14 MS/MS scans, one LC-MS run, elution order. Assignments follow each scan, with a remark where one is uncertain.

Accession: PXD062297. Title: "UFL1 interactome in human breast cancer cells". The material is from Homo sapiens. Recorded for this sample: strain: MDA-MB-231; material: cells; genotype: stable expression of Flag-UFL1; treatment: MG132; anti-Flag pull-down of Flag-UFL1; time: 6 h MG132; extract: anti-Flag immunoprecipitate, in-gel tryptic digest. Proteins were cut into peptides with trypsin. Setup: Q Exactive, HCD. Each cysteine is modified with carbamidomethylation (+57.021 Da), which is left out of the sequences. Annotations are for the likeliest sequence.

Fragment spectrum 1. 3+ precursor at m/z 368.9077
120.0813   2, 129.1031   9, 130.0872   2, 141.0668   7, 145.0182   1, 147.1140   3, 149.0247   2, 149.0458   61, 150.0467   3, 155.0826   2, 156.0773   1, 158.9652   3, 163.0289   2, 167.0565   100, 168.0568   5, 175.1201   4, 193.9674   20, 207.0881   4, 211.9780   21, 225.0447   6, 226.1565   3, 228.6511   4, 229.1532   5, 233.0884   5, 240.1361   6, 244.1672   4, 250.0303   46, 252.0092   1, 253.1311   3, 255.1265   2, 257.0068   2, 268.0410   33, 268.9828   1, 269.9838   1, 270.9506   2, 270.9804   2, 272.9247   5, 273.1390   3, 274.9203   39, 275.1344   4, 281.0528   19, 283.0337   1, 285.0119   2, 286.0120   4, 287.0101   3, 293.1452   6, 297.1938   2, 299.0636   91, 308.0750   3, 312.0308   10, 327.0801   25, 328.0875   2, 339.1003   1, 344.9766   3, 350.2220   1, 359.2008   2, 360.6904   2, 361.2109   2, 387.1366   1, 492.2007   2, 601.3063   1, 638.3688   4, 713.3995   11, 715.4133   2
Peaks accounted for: no assignments
Top candidate: no peptide assigned

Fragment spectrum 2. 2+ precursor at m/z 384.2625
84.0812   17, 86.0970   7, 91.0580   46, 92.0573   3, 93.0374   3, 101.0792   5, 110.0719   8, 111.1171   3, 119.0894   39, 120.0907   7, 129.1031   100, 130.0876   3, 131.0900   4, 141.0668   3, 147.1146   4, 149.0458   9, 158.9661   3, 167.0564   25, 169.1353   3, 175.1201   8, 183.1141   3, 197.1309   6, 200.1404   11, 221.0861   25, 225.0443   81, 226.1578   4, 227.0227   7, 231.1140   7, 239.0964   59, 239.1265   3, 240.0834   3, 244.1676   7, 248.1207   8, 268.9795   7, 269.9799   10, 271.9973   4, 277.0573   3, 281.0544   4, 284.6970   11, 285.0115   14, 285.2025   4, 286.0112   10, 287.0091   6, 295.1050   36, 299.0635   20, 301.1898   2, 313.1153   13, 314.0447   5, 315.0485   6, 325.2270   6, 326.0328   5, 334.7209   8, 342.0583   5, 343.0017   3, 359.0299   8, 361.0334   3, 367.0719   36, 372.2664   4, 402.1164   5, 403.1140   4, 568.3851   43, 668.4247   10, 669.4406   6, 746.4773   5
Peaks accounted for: 147.1146: y(1) +K, 244.1676: y(2) +P, 372.2664: y(3) +K, 568.3851: y(5) +PV, 284.6970: y(5)^2, 200.1404: b(2) +AK, 129.1031: y(1)-18, 130.0876: y(1)-17, 226.1578: y(2)-18, 183.1141: b(2)-17, 84.0812: immonium K-17
Top candidate: AKPVKPK
Estimated confidence: 0.85
Residues the ladder does not order: A1-K2, P3-V4

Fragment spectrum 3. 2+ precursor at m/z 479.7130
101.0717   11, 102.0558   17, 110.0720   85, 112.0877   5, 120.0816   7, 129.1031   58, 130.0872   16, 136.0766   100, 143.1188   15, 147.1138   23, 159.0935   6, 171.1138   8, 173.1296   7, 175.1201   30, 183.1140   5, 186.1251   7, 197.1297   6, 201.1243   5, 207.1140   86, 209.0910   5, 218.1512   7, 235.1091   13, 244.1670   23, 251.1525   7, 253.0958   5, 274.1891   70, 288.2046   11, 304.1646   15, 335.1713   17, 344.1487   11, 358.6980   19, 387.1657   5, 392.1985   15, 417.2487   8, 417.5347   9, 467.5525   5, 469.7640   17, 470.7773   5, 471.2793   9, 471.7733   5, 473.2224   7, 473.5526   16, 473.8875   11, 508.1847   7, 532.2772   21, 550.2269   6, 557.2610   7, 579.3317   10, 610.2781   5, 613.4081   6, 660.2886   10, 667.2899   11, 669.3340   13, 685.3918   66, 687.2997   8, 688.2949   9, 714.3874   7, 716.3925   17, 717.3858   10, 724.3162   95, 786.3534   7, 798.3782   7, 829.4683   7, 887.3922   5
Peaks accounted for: no assignments
Top candidate: no confident match

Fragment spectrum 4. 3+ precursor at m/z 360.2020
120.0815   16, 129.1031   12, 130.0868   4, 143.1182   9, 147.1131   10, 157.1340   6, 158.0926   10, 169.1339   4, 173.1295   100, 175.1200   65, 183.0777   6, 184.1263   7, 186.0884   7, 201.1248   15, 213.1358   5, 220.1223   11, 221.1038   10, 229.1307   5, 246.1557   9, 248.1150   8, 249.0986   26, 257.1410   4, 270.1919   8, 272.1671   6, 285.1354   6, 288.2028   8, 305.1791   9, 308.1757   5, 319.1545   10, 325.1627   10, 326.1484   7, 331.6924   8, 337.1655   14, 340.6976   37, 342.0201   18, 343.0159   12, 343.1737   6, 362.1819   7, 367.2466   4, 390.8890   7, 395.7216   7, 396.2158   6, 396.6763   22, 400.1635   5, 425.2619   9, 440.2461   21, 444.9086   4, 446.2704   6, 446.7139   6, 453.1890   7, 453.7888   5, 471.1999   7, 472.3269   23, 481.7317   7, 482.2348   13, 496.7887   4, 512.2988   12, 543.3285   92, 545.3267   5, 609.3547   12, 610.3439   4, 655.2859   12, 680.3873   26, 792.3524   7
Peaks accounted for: no assignments
Top candidate: no confident match

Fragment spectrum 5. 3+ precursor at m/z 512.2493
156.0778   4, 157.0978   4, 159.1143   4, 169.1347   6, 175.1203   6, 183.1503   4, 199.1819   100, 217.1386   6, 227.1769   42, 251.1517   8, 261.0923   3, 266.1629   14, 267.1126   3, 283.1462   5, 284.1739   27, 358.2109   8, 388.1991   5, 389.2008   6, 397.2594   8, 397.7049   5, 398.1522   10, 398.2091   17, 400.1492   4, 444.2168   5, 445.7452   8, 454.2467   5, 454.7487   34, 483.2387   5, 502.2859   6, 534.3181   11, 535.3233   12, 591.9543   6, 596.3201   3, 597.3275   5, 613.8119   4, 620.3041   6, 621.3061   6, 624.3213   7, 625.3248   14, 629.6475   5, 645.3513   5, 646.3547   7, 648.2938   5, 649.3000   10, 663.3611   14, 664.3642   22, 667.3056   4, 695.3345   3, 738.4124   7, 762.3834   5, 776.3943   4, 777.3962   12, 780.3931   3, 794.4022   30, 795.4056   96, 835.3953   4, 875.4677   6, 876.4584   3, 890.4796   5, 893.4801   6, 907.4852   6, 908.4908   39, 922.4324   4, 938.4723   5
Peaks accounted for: no assignments
Top candidate: no confident match
Seems to contain ions of: ILMEHIHK, 2+, precursor 510.79. Ions: 227.1769: b(2), 284.1739: y(2), 534.3181: y(4), 624.3213: b(5), 663.3611: y(5), 794.4022: y(6), 907.4852: y(7)

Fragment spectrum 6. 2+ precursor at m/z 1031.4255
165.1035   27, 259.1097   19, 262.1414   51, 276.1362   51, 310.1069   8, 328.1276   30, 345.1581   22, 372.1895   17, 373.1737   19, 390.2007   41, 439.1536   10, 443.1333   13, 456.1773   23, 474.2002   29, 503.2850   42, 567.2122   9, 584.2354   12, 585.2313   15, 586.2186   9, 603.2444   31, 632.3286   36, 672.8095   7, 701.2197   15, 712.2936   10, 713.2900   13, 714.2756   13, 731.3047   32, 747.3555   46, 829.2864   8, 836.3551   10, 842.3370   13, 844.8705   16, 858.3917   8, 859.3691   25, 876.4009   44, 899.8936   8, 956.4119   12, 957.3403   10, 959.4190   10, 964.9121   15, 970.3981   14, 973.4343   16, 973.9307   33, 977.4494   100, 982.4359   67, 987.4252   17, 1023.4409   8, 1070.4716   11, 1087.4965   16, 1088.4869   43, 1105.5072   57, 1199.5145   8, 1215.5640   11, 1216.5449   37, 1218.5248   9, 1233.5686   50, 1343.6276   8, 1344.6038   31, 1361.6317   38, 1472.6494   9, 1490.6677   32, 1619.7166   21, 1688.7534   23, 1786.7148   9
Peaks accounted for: no assignments
Top candidate: no peptide assigned

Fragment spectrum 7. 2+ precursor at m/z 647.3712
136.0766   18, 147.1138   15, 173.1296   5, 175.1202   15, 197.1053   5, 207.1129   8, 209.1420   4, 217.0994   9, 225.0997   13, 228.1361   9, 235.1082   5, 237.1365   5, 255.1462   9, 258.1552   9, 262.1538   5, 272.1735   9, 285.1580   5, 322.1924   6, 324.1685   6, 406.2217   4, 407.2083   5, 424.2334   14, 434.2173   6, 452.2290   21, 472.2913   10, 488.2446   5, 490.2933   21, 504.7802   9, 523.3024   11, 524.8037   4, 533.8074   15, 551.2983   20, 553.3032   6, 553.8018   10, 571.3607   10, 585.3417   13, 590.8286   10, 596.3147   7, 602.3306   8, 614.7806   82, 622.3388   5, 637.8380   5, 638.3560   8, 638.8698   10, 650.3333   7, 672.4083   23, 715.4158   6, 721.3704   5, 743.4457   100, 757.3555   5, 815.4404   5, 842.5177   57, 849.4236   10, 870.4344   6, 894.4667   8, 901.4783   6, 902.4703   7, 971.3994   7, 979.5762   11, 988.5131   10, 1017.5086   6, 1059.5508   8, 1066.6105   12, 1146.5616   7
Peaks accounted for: no assignments
Top candidate: unknown

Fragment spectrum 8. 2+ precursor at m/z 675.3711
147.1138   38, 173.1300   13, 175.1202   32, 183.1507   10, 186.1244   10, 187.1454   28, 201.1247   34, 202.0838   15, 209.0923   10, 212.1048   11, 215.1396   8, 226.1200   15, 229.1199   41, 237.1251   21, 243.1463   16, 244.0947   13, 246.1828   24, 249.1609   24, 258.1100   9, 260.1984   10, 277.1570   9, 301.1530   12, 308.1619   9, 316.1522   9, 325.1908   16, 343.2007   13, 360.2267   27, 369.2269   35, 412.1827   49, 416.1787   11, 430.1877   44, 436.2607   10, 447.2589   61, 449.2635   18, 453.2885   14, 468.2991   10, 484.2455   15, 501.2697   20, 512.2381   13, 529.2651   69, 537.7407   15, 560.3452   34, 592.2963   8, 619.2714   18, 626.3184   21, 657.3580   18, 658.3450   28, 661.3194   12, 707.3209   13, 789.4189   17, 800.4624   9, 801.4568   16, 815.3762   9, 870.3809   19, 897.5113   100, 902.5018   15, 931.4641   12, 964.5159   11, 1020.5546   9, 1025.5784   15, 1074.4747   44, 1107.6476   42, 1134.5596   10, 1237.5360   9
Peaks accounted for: no assignments
Top candidate: none found

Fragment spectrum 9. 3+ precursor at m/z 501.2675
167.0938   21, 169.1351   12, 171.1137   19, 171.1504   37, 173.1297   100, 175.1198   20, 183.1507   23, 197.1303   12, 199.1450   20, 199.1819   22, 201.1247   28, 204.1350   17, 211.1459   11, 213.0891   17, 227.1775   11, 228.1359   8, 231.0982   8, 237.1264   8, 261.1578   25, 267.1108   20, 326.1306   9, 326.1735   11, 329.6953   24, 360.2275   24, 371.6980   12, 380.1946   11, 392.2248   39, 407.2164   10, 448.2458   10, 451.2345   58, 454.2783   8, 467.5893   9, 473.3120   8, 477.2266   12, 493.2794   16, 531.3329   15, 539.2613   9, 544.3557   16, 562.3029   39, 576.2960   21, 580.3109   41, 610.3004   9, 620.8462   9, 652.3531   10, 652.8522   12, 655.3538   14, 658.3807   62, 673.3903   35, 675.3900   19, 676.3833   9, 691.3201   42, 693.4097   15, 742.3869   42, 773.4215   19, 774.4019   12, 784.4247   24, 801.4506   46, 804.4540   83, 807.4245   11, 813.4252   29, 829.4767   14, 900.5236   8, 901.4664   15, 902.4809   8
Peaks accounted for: no assignments
Top candidate: unknown

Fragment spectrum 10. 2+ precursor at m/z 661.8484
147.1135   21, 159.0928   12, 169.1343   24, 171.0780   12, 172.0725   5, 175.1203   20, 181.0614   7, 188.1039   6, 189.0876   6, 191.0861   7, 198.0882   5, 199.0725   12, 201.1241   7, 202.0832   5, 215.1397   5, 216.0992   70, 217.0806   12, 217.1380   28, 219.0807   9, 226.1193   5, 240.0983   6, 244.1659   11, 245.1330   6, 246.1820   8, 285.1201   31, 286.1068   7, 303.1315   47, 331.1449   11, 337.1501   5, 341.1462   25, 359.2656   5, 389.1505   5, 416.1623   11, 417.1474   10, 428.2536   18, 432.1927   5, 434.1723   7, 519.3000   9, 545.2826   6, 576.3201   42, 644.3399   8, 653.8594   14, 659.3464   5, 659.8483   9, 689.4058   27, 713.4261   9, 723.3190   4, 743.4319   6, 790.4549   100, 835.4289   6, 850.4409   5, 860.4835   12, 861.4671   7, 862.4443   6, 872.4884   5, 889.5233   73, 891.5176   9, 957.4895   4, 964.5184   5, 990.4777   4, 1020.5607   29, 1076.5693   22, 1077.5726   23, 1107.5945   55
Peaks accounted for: no assignments
Top candidate: no reliable match

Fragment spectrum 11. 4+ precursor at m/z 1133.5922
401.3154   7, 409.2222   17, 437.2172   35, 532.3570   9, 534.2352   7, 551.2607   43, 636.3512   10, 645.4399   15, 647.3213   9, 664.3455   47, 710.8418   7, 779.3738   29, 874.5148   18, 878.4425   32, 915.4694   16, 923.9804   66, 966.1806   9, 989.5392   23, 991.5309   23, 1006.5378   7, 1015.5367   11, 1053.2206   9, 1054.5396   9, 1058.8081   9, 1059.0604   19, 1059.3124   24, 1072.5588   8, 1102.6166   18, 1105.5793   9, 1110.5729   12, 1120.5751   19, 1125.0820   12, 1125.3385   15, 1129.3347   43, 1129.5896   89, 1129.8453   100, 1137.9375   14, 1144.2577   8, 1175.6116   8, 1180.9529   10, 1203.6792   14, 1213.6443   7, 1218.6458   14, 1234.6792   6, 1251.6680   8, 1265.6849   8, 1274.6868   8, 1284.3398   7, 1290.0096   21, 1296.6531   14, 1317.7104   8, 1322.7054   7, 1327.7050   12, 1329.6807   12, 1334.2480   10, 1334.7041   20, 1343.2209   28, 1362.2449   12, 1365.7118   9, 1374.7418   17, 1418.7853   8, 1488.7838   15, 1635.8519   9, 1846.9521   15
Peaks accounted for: no assignments
Top candidate: none found

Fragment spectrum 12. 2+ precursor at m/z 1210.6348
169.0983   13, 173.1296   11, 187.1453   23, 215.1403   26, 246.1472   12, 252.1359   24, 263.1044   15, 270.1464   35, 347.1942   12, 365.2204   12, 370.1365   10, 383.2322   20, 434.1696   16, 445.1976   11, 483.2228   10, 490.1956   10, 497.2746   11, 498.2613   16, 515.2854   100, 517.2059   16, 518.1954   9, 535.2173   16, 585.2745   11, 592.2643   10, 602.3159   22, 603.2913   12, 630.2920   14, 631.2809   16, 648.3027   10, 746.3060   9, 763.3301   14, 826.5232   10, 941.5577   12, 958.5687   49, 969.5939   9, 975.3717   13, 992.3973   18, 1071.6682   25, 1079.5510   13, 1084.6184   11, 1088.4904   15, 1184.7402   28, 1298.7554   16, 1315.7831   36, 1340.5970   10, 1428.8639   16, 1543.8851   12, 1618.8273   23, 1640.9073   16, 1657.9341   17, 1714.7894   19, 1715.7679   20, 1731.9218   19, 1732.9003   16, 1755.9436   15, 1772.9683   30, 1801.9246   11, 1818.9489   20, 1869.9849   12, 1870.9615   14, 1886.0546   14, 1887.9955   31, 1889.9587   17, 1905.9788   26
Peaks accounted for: no assignments
Top candidate: none found

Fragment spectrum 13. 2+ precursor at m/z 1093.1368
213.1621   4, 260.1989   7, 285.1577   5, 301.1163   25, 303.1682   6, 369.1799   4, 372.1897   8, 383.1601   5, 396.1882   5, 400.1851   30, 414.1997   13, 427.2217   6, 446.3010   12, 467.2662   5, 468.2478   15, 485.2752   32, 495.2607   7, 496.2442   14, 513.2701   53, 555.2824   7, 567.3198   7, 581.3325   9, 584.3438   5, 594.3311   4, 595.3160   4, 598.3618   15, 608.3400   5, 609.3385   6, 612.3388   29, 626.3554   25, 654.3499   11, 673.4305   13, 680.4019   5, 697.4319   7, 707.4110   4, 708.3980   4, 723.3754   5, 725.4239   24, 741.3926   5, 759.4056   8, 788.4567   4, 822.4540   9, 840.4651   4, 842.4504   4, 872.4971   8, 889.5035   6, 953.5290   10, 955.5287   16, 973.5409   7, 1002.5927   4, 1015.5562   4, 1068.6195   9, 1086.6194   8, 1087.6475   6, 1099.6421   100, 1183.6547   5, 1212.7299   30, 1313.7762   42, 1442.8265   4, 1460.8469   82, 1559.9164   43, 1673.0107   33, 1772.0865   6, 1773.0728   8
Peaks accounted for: no assignments
Top candidate: unassigned

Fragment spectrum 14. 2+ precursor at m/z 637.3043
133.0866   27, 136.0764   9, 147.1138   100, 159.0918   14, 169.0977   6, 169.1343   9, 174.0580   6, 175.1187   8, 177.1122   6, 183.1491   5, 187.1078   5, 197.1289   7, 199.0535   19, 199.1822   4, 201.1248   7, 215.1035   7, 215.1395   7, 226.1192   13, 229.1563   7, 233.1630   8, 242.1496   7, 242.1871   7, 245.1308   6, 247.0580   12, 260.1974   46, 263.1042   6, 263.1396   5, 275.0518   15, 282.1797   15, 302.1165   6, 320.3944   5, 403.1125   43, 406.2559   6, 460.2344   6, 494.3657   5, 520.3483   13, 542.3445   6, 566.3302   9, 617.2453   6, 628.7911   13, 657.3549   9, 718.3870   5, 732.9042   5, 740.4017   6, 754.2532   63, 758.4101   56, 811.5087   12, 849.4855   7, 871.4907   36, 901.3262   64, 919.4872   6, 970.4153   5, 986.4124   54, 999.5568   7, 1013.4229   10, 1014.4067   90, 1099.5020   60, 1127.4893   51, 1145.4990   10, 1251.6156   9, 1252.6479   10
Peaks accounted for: no assignments
Top candidate: none found